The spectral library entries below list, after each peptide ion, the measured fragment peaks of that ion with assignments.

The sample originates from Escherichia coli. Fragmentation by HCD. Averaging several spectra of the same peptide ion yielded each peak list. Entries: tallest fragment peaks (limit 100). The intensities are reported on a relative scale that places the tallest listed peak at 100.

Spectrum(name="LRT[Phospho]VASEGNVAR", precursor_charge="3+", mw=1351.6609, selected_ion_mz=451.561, masses=np.array([102.055,110.071,112.087,113.071,114.066,115.087,116.071,125.071,127.050,129.102,130.050,130.086,131.081,134.060,136.076,141.066,147.113,154.050,155.117,157.097,158.092,159.076,166.061,169.061,171.076,171.149,172.071,173.128,175.108,175.119,185.092,186.123,189.087,199.071,199.144,207.640,209.103,212.655,213.110,214.118,217.081,225.663,226.118,229.129,232.037,235.119,239.114,241.118,246.156,248.173,253.165,261.643,270.192,271.140,283.103,297.162,301.130,305.687,311.220,337.151,345.224,347.206,353.229,354.177,355.208,400.229,424.302,442.240,459.267,472.287,484.269,495.340,499.261,513.314,514.261,516.288,521.317,523.334,541.345,585.317,592.356,607.833,610.365,614.356,621.311,627.320,628.305,635.843,645.330,686.868,690.332,713.392,714.406,715.337,723.413,732.363,741.387,742.390,830.471,910.473]), heights=np.array([25,100,6,3,4,4,4,6,4,25,4,15,4,19,20,4,7,5,4,3,11,5,5,5,6,22,11,3,5,53,5,8,14,9,4,7,7,11,5,5,12,8,5,11,19,11,4,4,47,10,11,9,10,6,6,11,4,6,4,3,27,5,26,5,4,6,11,6,24,24,4,12,14,4,7,87,3,22,4,4,13,3,8,8,17,16,11,3,23,4,16,9,9,5,6,28,6,8,5,3]), label=["E immonium","","R-NH3 immonium","","","","","","","","","","int AS-CO","","","int AS-H2O","","","","","y1-NH3","int AS","","","","","int GN","","","y1","","int NV-CO","int SE-CO","int SE-H2O","","","","","","int NV","int SE","","","y2-NH3","","","","","y2","","b2-NH3","","b2","int GNV","","","","b6-H3PO4 2+","","","y3","","b3-H3PO4","","","","","y4-NH3","y4","","","","y5-NH3","","","y5","","b5-H3PO4","","","","","b6-H3PO4","","b5","y6-H2O","y6-NH3","","y6","","b6-H2O","","","y7-NH3","","y7","","","","b9-H3PO4"])
Conf.: 99%

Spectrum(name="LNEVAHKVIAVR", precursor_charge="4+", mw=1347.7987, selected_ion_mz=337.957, masses=np.array([102.056,110.072,129.103,175.120,176.145,183.114,209.105,216.100,219.092,244.094,274.189,345.227,411.772,447.291,458.312,496.825,557.380,566.339,685.476]), heights=np.array([23,71,49,54,26,22,35,28,24,24,34,100,48,39,80,29,58,20,44]), label=["E immonium","H immonium","","y1","","","int AH","int NE-CO","","int NE","y2","y3","y7 2+","y8 2+","y4","y9 2+","y5","","y6"])
Conf.: 99%

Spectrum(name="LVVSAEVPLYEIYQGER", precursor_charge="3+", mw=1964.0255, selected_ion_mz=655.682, masses=np.array([136.076,141.103,143.118,147.077,147.113,155.082,158.093,159.077,169.097,169.134,171.113,171.149,173.129,175.120,183.113,183.150,185.165,186.124,187.072,187.108,197.129,200.139,201.087,201.124,211.145,212.103,213.087,213.160,215.140,216.098,217.082,217.135,226.119,227.103,228.134,229.119,229.156,230.114,235.144,242.150,244.130,254.150,258.108,263.140,272.161,284.125,288.120,292.128,293.113,300.155,310.213,323.172,331.164,339.204,361.185,385.244,397.208,428.212,440.251,468.246,484.322,489.242,496.275,500.271,503.249,581.367,583.319,599.343,652.306,664.367,698.410,765.392,777.451,834.472,872.448,894.434,969.500,1057.499,1170.579,1267.635]), heights=np.array([66,5,11,8,9,28,5,9,8,16,12,6,5,25,7,35,38,10,7,9,17,10,7,15,28,9,9,28,100,6,6,9,15,8,10,12,33,12,14,8,32,6,8,11,39,8,13,6,11,7,10,5,4,17,16,8,6,12,6,27,6,16,6,9,10,17,8,17,47,11,12,30,9,13,10,27,13,28,9,30]), label=["Y immonium","","","","","","y1-NH3","","","","","","","y1","","","a2","","","","","","","","","","","b2","","","","","","","","","","","","","","","","","","","int SAE","","","int AEV","int VPL","","","","y3","","int AEVP","","","","","y4","","","int PLYE","","","b6","y5","","b7","y6","b8-H2O","","","y7","","y8","y9","y10"])
Conf.: 99%